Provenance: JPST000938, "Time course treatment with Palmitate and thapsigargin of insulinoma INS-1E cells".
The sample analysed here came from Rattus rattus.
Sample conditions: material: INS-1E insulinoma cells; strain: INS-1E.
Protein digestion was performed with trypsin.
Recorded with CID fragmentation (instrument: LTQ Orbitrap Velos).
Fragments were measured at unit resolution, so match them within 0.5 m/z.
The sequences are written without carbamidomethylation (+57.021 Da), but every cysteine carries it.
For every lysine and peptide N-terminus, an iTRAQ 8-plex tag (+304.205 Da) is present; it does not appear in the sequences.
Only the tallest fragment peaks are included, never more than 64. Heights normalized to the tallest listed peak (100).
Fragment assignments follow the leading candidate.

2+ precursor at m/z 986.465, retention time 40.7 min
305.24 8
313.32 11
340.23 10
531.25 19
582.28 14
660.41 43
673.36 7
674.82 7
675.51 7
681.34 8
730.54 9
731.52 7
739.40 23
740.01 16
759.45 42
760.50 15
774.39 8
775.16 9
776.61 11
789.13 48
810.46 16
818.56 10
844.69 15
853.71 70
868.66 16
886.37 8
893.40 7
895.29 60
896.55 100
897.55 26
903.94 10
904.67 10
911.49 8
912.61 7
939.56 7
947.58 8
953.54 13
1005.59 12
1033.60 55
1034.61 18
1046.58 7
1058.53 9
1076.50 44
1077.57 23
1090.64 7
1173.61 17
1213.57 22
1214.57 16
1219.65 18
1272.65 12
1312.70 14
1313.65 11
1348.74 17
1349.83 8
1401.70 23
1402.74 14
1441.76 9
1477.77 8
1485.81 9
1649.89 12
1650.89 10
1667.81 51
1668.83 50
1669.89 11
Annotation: 939.56 y8; 1076.50 y9 +H; 1213.57 y10 +H; 1312.70 y11 +V; 1441.76 y12 +E; 531.25 b2 +PE; 660.41 b3 +E; 759.45 b4 +V; 896.55 b5 +H; 1033.60 b6 +H; 1090.64 b7 +G; 1219.65 b8 +E; 1348.74 b9 +E; 674.82 b9 2+; 1477.77 b10 +E; 739.40 b10 2+; 789.13 b11 2+ +V; 853.71 b12 2+ +E; 903.94 b13 2+ +T; 1058.53 y9-H2O; 1005.59 a6; 760.50 b4 isotope; 897.55 b5 isotope; 1034.61 b6 isotope; 1077.57 y9 isotope; 1214.57 y10 isotope; 1313.65 y11 isotope; 1349.83 b9 isotope
Matches:
  PEEVHHGEEEVETF (99%)
Modifications: only the fixed ones; Formula: C79[13C]7H126N21[15N]O31; Bonds covered: 12 of 13; Precursor neutral mass: 1970.915 Da; Peptide ends: one end was not made by the enzyme; Order not shown by the fragments: P1-E2